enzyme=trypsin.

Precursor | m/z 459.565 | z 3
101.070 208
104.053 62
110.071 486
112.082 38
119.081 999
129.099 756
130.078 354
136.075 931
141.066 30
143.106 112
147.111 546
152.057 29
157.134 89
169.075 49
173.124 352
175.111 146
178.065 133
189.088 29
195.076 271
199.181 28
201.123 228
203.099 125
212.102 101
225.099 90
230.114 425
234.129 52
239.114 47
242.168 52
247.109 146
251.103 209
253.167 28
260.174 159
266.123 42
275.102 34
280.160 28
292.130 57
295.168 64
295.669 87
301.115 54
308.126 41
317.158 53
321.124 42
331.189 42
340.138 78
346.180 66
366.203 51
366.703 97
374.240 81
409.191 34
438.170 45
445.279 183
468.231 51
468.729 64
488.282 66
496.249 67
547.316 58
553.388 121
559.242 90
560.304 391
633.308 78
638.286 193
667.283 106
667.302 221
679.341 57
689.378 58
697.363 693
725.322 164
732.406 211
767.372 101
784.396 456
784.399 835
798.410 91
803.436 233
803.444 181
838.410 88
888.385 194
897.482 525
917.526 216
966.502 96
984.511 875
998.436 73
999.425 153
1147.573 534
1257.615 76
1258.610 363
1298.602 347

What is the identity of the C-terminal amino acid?
Lysine [K].

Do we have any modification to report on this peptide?
Negative.

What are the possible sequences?
  TQYSLSHDANLK, near certain

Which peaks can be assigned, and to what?
y1+ (147.111) | y3+ (374.240) | y4+ (445.279) | y5+ (560.304) | y6+ (697.363) | y7+ (784.396) | y8+ (897.482) | y9+ (984.511) | y10+ (1147.573) | b2+ (230.114) | b7++ (409.191) | y7-NH3+ (767.372) | y9-H2O+ (966.502) | y11-H2O+ (1257.615) | y11-NH3+ (1258.610) | b2-H2O+ (212.102) | internal SL (201.123) | internal SH (225.099) | internal YS (251.103) | internal QY (292.130) | internal DAN (301.115) | internal HDAN (438.170) | imm(Q) (101.070) | imm(H) (110.071) | imm(Y) (136.075)

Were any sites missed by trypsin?
Count: 0.

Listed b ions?
b2 and b7.

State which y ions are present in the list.
y1, y3, y4, y5, y6, y7, y8, y9 and y10.